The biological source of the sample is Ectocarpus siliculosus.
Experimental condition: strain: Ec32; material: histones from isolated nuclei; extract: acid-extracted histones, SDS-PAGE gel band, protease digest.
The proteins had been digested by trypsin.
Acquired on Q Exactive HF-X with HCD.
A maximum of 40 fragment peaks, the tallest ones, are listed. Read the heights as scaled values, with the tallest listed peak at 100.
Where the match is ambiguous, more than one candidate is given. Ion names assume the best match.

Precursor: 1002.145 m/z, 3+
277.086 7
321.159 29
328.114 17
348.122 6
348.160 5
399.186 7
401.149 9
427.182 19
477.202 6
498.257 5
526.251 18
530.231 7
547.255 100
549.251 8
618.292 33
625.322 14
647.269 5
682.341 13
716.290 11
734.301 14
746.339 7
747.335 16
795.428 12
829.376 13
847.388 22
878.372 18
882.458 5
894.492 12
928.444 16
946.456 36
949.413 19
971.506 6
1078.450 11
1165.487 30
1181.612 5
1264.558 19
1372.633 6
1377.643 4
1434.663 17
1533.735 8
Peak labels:
mz,ion
547.255,y4
946.456,b9
618.292,y5
1165.487,y10
321.159,y2
847.388,b8
1264.558,y11
427.182,internal VPDD
949.413,y8
526.251,internal PDDVV
878.372,y7
1434.663,y13
328.114,internal PDD
928.444,b9-H2O
747.335,y6
625.322,internal PDDVVV
734.301,b7
829.376,b8-H2O
716.290,b7-H2O
1078.450,y9
401.149,internal PEC(pam)
1533.735,y14
530.231,b5-H2O
277.086,internal M(ox)E
1372.633,b13
477.202,b4
348.122,internal M(ox)EA
882.458,b9-CH4SO
348.160,b3
1377.643,y12
Match: SIM(ox)EAGELVPDDVVVGIVSEAMEAPEC(pam)K [75%]
Neutral mass: 3003.413 Da